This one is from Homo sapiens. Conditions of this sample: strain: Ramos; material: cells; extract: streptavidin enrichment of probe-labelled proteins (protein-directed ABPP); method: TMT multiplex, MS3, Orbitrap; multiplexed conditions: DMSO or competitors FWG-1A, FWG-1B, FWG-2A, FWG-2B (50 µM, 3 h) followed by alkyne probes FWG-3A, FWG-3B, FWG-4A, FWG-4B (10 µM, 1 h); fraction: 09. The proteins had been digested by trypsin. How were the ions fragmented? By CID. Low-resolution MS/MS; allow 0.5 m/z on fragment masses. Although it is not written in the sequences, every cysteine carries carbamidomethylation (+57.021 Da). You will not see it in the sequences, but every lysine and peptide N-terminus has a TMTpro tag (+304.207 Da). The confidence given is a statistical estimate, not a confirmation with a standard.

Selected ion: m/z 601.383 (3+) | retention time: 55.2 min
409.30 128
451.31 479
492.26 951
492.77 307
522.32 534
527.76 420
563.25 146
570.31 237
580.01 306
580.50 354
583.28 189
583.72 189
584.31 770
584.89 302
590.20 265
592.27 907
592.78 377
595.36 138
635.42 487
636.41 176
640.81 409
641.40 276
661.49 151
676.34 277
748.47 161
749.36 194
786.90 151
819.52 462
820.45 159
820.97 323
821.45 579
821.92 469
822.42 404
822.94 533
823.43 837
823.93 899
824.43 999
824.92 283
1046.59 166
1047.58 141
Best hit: MKDAIIAK (prob. 99%)
PTMs: only the fixed ones
Theoretical neutral mass: 1801.1317 Da
Backbone bonds with an ion: 5 of 7
Neutral mass: 1801.127 Da
Order not shown by the fragments: M1-D3
Explained peaks: y1+ +K 451.31; y2+ +A 522.32; y3+ +I 635.42; y4+ +I 748.47; y5+ +A 819.52; b3++ +MKD 492.26; b4++ +A 527.76; b5++ +I 584.31; b6++ +I 640.81; b7++ +A 676.34; p-H2O+++ 595.36; y3+ iso1 636.41; y5+ iso1 820.45